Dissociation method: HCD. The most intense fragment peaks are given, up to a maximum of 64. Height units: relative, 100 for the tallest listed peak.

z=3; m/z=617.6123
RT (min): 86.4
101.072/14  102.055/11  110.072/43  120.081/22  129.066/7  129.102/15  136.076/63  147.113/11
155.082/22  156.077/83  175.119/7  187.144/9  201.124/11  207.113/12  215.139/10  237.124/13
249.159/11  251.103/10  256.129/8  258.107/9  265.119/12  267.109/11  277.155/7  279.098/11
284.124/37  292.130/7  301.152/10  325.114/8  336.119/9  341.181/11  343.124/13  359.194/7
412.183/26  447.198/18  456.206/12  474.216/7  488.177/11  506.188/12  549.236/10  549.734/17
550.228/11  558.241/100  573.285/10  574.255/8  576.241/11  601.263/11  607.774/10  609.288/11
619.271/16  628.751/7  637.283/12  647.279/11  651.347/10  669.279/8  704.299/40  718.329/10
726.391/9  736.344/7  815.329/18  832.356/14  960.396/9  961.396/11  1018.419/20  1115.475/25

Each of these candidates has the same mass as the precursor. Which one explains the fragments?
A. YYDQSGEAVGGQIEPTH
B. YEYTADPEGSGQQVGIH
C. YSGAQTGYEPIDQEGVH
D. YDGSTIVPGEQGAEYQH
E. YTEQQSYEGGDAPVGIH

Final answer: D, YDGSTIVPGEQGAEYQH. Looking at matched b and y ions, we get 2 for A, 3 for B, 2 for C, 15 for D and 2 for E.

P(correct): 0.99
Labelled peaks: 101.072 imm Q | 102.055 imm E | 110.072 imm H | 129.066 internal GA | 136.076 imm Y | 155.082 internal PG | 156.077 y1+ | 187.144 internal TI-CO | 215.139 internal TI | 251.103 a2+ | 258.107 internal EQ | 267.109 y2-NH3+ | 279.098 b2+ | 284.124 internal PGE | 292.130 internal YQ | 336.119 b3+ | 359.194 internal GSTI | 412.183 internal PGEQ | 447.198 y3+ | 506.188 b5-H2O+ | 549.236 y10-H2O++ | 558.241 y10++ | 576.241 y4+ | 607.774 y11++ | 609.288 a6+ | 619.271 b6-H2O+ | 637.283 b6+ | 647.279 y5+ | 704.299 y6+ | 736.344 b7+ | 815.329 y7-NH3+ | 832.356 y7+ | 961.396 y8+ | 1018.419 y9+ | 1115.475 y10+